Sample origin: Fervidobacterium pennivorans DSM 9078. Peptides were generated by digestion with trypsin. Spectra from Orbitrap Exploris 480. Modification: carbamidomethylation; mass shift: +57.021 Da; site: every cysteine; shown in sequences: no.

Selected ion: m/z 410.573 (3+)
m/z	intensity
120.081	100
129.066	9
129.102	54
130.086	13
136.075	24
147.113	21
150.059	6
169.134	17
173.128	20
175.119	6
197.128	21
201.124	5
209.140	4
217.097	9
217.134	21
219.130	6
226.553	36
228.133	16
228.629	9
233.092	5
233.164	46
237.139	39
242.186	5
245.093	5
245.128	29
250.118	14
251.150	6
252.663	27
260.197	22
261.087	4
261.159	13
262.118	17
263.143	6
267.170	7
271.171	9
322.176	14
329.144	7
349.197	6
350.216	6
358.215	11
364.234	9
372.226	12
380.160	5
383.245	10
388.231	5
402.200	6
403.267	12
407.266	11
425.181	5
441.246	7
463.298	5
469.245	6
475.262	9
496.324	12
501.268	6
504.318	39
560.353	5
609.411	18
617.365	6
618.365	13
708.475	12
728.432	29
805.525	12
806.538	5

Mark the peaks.
m/z 147.113: y1 +K
m/z 496.324: y4 +LHV
m/z 609.411: y5 +I
m/z 708.475: y6 +V
m/z 805.525: y7 +P
m/z 403.267: y7^2
m/z 262.118: b2 +FN
m/z 425.181: b3 +Y
m/z 129.102: y1-H2O
m/z 130.086: y1-NH3
m/z 245.093: b2-NH3
m/z 350.216: internal-LHV
m/z 364.234: internal-ILH
m/z 463.298: internal-VILH
m/z 560.353: internal-PVILH
m/z 120.081: Imm-F
m/z 136.075: Imm-Y

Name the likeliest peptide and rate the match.
FNYPVILHVK, high

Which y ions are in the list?
y1, y4, y5, y6 and y7.

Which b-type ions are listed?
b2 and b3.

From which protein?
Probable septum site-determining protein MinC (minC, H9UD30), residues 186 to 195.